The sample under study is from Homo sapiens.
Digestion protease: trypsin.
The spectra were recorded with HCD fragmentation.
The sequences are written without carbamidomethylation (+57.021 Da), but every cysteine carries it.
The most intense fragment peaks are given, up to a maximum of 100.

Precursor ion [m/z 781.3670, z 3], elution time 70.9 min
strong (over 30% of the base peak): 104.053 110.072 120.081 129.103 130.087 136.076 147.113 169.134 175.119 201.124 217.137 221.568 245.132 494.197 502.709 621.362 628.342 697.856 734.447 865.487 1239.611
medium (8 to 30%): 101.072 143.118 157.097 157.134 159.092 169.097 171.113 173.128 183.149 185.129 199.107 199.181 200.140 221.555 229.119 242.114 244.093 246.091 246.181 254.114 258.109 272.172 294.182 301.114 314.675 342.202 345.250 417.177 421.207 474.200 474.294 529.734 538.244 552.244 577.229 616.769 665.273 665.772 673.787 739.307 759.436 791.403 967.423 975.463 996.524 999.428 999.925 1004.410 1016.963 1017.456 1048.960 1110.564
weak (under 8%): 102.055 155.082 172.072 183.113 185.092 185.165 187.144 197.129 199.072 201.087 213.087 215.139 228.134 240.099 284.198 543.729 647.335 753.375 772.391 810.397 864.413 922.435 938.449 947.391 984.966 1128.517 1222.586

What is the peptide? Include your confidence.
#1 MNGHHQQNGVENMMLFEVVK: 99%

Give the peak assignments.
147.113 [y1], 246.181 [y2], 345.250 [y3], 173.128 [y3^2], 474.294 [y4], 621.362 [y5], 734.447 [y6], 865.487 [y7], 996.524 [y8], 1110.564 [y9], 1239.611 [y10], 246.091 [b2], 577.229 [b5], 417.177 [b7^2], 947.391 [b8], 474.200 [b8^2], 1004.410 [b9], 502.709 [b9^2], 552.244 [b10^2], 616.769 [b11^2], 673.787 [b12^2], 739.307 [b13^2], 999.428 [b17^2], 1048.960 [b18^2], 129.103 [y1-18], 130.087 [y1-17], 1222.586 [y10-17], 810.397 [y14-18^2], 494.197 [b9-17^2], 543.729 [b10-17^2], 665.273 [b12-17^2], 157.097 [internal GV], 172.072 [internal NG], 201.124 [internal VE-28], 217.137 [internal ML-28], 229.119 [internal VE], 244.093 [internal EN], 245.132 [internal ML], 101.072 [imm Q], 102.055 [imm E], 104.053 [imm M], 110.072 [imm H], 120.081 [imm F], 999.925 [b17^2 M+1]

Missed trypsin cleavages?
No, none.

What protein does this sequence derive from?
Cohesin subunit SA-2 (STAG2, Q8N3U4), residues 70 to 89.

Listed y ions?
y1, y2, y3, y4, y5, y6, y7, y8, y9 and y10.